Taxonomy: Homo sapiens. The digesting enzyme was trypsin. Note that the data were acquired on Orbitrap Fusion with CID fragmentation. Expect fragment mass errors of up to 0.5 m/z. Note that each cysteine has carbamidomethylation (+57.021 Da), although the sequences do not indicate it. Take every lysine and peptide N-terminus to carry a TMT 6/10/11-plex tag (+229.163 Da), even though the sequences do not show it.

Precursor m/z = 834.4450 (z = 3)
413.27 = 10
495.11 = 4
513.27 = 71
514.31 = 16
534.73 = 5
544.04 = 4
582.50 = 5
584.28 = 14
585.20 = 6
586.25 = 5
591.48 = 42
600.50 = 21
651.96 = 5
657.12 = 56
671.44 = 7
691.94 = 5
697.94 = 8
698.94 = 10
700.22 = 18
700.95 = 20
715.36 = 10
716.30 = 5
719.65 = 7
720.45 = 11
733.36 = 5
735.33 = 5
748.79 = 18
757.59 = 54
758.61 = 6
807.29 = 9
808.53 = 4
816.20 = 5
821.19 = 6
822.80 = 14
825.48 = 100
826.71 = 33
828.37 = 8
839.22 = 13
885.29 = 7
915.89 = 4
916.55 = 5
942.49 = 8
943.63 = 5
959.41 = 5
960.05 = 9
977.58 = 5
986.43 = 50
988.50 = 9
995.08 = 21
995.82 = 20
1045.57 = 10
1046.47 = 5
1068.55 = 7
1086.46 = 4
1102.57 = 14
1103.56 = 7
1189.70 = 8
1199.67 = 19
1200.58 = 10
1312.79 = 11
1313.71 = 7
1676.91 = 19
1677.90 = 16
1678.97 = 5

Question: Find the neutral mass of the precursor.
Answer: 2500.313 Da. Working: subtract the proton mass 1.00728 from the m/z, then multiply by 3.

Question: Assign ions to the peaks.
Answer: y8++ at 413.27; y4+ at 513.27; y4+ M+1 at 514.31; y5+ at 584.28; y5+ M+1 at 585.20; b9++ at 600.50; y13++ at 651.96; b10++ at 657.12; y6+ at 671.44; b11++ or y14-NH3++ at 700.22; b4+ at 715.36; b4+ M+1 at 716.30; b13++ at 757.59; y8+ at 825.48; b14++ at 839.22; b16++ at 915.89; b6+ at 942.49; b6+ M+1 at 943.63; b17++ at 959.41; y9+ at 988.50; b18++ at 995.08; y10+ at 1045.57; y10+ M+1 at 1046.47; b8-H2O+ at 1068.55; b8+ at 1086.46; y11+ at 1102.57; y11+ M+1 at 1103.56; y12+ at 1189.70; b9+ at 1199.67; b9+ M+1 at 1200.58; b10+ at 1312.79; b10+ M+1 at 1313.71; b14+ at 1676.91; b14+ M+1 at 1677.90

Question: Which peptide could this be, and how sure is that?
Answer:
  ENLELNGSILSGGYPGSAPLQR	0.99